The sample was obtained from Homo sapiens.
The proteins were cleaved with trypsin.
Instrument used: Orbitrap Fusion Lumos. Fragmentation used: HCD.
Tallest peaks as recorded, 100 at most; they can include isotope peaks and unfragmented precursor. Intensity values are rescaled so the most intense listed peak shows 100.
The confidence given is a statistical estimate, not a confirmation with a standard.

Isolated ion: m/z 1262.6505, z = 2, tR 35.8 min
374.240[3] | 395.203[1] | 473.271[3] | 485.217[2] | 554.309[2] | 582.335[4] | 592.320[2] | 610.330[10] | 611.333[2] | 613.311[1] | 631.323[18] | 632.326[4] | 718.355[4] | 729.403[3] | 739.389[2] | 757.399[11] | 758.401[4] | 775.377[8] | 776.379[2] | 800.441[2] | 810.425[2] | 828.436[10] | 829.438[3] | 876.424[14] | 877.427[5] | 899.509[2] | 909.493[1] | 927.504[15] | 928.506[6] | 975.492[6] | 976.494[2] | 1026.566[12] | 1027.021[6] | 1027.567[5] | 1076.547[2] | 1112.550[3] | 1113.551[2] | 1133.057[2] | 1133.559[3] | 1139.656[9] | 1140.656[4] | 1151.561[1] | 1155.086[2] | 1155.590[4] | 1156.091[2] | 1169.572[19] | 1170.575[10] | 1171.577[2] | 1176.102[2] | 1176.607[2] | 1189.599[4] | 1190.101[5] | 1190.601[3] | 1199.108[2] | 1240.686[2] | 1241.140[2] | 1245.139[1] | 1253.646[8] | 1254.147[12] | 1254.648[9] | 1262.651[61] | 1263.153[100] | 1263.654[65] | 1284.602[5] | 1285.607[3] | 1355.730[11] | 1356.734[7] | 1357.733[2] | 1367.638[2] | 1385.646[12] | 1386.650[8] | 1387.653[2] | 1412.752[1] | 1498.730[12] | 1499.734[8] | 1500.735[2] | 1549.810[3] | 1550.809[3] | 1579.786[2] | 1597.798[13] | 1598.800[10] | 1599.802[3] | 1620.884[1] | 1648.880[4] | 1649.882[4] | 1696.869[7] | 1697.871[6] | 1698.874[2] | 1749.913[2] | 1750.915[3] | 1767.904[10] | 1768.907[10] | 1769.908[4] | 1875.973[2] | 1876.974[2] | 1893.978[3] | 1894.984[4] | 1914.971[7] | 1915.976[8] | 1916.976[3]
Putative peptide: SKGTVHFAVVITDGHVTGSPC[Carbamidomethyl]GGIK
Confidence: 99%
Modified residues: carbamidomethylation on C21
Formula: C110H178N32O34S
Precursor mass error: -1.6 ppm
Bonds covered: 19 of 24
Organism: Homo sapiens
Residues the ladder does not order: S1-K2, G3-V5, P20-C21
Assigned peaks: 1263.153 parent²⁺ iso1, 1263.654 parent²⁺ iso2, 1262.651 parent²⁺, 1169.572 y12, 631.323 y6, 927.504 b9, 876.424 y9, 1597.798 y16, 1498.730 y15, 1254.147 parent-H2O²⁺ iso1, 1026.566 b10, 1385.646 y14, 757.399 b7, 1355.730 b13, 1768.907 y18 iso1, 1170.575 y12 iso1, 610.330 b6, 1767.904 y18, 1598.800 y16 iso1, 828.436 b8, 1254.648 parent-H2O²⁺ iso2, 1139.656 b11, 1499.734 y15 iso1, 1915.976 y19 iso1, 1253.646 parent-H2O²⁺, 775.377 y8, 1386.650 y14 iso1, 1356.734 b13 iso1, 1696.869 y17, 1914.971 y19, 928.506 b9 iso1, 1697.871 y17 iso1, 975.492 y10, 1027.567 b10 iso1, 1190.101 b24²⁺ iso1, 1284.602 y13, 877.427 y9 iso1, 1140.656 b11 iso1, 1648.880 b16, 632.326 y6 iso1, 1769.908 y18 iso2, 1189.599 b24²⁺, 758.401 b7 iso1, 1649.882 b16 iso1, 582.335 a6, 1155.590 y23²⁺ iso1, 718.355 y7, 1894.984 b19 iso1, 1893.978 b19, 729.403 a7, 1549.810 b15, 829.438 b8 iso1, 1190.601 b24²⁺ iso2, 1599.802 y16 iso2, 1285.607 y13 iso1, 1112.550 y11, 1916.976 y19 iso2, 473.271 b5, 1133.559 b23²⁺ iso1, 374.240 y4, 1550.809 b15 iso1, 1750.915 b17 iso1, 611.333 b6 iso1, 1500.735 y15 iso2, 739.389 b7-H2O, 976.494 y10 iso1, 1876.974 b19-H2O iso1, 1749.913 b17, 1875.973 b19-H2O, 592.320 b6-H2O, 1156.091 y23²⁺ iso2, 899.509 a9, 1387.653 y14 iso2, 1155.086 y23²⁺, 1171.577 y12 iso2, 776.379 y8 iso1, 1698.874 y17 iso2, 1133.057 b23²⁺, 800.441 a8, 1113.551 y11 iso1, 1579.786 y16-H2O, 1367.638 y14-H2O, 810.425 b8-H2O, 485.217 PC[Carbamidomethyl]GGI internal, 1357.733 b13 iso2, 1620.884 a16, 1412.752 b14, 395.203 GTVH internal, 1151.561 y12-H2O, 909.493 b9-H2O